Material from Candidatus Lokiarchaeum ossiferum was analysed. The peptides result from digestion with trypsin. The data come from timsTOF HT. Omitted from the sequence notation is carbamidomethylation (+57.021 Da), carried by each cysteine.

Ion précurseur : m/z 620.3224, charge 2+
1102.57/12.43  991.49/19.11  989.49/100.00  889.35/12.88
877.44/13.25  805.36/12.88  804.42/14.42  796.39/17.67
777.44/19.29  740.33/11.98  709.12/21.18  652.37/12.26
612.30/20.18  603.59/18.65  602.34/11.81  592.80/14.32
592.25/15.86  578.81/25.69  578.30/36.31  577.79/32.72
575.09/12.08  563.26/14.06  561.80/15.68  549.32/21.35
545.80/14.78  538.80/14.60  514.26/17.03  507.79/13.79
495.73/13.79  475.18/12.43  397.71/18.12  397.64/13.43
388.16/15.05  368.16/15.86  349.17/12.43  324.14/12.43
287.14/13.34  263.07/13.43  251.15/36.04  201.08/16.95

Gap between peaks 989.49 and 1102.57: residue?
Difference 113.08, in line with leucine or isoleucine (L/I) (residue mass 113.08).

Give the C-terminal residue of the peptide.
Lysine, symbol K.

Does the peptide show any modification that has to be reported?
None.

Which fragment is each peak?
b2 (251.15); y3 (349.17); b5 (549.32); y5 (592.25); b7 (777.44); y7 (804.42); y9 (989.49); y10 (1102.57)

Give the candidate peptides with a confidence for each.
HIANLVENDSK
Certainty: very strong